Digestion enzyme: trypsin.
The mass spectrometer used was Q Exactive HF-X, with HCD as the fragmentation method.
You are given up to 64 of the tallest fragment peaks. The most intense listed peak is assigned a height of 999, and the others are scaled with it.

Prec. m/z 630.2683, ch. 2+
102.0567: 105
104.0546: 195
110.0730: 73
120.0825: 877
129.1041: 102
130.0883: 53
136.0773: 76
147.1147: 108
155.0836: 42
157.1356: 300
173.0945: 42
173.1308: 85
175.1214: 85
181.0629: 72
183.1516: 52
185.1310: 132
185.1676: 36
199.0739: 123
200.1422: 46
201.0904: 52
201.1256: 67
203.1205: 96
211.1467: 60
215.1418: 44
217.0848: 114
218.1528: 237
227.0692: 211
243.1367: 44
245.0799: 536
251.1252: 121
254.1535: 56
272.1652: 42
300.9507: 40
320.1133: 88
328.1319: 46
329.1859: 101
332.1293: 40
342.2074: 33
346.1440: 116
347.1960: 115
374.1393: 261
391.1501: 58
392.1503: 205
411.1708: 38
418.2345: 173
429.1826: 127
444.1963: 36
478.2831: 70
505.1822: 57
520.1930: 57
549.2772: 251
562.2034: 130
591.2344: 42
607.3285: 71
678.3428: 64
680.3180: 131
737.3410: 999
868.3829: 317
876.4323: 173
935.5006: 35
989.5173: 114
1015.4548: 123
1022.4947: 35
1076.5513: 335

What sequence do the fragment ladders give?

Charge 2+ and m/z 630.2683 put the neutral mass of the precursor at 1258.522 Da.

y ions, from the C-terminus, starting at water plus a proton (19.018):
y1 147.1147: +128.0969 = K
y2 218.1528: +71.0381 = A
y3 347.1960: +129.0432 = E
y4 418.2345: +71.0385 = A
y5 549.2772: +131.0427 = M
y6 680.3180: +131.0408 = M
y7 737.3410: +57.0230 = G
y8 868.3829: +131.0419 = M
y9 1015.4548: +147.0719 = F
The whole peptide (MH+) lies 244.07 above the last y ion, matching possibly D + E, or M(+15.99) + P

b ions: N-terminus first, starting mass one proton (1.007):
b2 245.0799: +244.0726 = possibly D + E, or M(+15.99) + P
b3 392.1503: +147.0704 = F

Together the steps give [244.0726 Da]FMGMMAEAK, with each open stretch written as its mass.

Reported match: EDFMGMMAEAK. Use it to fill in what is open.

The gap of 244.0726 is ED, calculated 244.070.
The whole peptide comes to 1258.503 Da, against 1258.522 measured.

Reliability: near certain, 99%
Identified fragments: y1 147.1147, y2 218.1528, y3 347.1960, y4 418.2345, y5 549.2772, y6 680.3180, y7 737.3410, y8 868.3829, y9 1015.4548, b2 245.0799, b3 392.1503, y1-H2O 129.1041, y1-NH3 130.0883, y2-H2O 200.1422, y2-NH3 201.1256, y3-H2O 329.1859, b2-H2O 227.0692, b3-H2O 374.1393, b4-H2O 505.1822, b5-H2O 562.2034, a1 102.0567, a2 217.0848, AE-CO internal 173.0945, AE internal 201.0904, MGM internal 320.1133, MAE internal 332.1293, GMMA internal 391.1501, imm M 104.0546, imm F 120.0825